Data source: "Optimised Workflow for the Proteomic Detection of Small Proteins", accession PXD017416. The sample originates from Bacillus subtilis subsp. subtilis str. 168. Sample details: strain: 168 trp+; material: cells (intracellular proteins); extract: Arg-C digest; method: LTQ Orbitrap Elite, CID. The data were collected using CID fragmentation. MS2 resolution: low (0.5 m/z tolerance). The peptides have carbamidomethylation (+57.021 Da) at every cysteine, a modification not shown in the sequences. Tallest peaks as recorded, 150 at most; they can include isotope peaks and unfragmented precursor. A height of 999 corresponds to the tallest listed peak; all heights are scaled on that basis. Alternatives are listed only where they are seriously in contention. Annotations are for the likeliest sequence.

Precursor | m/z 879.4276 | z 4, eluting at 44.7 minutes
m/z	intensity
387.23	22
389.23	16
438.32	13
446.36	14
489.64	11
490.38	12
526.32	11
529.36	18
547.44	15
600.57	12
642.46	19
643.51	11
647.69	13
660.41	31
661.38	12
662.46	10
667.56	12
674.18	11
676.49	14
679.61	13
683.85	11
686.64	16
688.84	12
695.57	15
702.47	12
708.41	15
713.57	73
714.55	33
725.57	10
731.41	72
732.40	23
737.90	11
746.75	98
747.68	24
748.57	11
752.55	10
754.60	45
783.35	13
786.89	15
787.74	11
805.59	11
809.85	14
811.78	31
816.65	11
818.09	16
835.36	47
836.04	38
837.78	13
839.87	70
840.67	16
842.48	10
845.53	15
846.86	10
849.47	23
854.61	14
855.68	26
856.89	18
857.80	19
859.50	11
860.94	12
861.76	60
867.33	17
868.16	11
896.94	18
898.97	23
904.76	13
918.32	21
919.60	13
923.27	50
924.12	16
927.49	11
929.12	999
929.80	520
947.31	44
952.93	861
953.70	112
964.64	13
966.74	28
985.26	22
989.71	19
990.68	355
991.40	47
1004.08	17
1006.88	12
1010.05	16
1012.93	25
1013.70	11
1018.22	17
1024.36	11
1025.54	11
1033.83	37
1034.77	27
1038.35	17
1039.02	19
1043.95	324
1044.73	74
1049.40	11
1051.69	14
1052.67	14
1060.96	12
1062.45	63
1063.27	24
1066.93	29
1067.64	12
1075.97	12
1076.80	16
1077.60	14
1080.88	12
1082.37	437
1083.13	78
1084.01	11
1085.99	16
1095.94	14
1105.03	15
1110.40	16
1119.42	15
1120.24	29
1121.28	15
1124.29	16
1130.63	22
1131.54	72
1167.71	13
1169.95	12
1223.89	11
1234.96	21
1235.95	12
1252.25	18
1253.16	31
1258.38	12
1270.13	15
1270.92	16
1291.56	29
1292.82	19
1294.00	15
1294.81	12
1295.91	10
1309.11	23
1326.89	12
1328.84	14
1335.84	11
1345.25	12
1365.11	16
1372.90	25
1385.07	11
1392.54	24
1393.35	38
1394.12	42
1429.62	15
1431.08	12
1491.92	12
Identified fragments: 387.23 b4, 660.41 b6, 661.38 b6 iso1, 731.41 b7, 732.40 b7 iso1, 746.75 y13^2, 835.36 y7, 855.68 b17^2, 929.12 y26^3, 952.93 y27^3, 985.26 y17^2, 990.68 y28^3, 1043.95 y29^3, 1130.63 y20^2
Interpretation: TGIDCLAPALGSVHGPYKGEPNLGFKEMEEIGK 0.99
Modifications: only the fixed ones
Bond coverage: 9 of 32
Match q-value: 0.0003
Protein: Probable fructose-bisphosphate aldolase (fbaA, P13243)
Organism: Bacillus subtilis
Observed mass: 3513.681 Da
Residues the ladder does not order: T1-D4, P8-V13, H14-P16, K18-E20, P21-K26, E27-K33